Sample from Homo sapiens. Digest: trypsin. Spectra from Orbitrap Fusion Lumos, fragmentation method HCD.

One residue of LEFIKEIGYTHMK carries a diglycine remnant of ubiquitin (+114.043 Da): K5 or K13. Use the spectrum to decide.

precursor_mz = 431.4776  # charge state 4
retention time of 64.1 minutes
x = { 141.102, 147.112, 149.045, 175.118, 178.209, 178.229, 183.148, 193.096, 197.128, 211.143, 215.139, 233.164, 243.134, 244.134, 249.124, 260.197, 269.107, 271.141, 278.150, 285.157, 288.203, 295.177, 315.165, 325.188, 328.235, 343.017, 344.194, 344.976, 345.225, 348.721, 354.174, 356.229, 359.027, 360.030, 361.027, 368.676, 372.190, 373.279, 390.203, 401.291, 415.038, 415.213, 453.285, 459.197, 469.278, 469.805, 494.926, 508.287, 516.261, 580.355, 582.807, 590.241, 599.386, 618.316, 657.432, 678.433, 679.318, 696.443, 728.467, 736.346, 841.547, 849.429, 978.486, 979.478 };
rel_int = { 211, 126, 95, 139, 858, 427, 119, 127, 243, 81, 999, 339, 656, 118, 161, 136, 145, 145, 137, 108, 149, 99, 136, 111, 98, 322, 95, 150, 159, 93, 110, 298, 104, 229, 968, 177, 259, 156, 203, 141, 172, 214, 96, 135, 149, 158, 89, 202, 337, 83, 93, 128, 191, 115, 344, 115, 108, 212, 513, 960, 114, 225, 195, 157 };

The modification resides on K5; written in full, LEFIK[GG]EIGYTHMK. What is seen for y4 at 516.261, y6 at 736.346 and y7 at 849.429 fits K5 and does not fit K13.

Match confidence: 99%
Fragment annotation: 147.11 [y1] | 215.14 [a2] | 243.13 [b2] | 368.68 [y6(2+)] | 372.19 [b3-H2O] | 390.20 [b3] | 415.21 [y3] | 459.20 [internal-GYTH] | 516.26 [y4] | 679.32 [y5] | 736.35 [y6] | 849.43 [y7]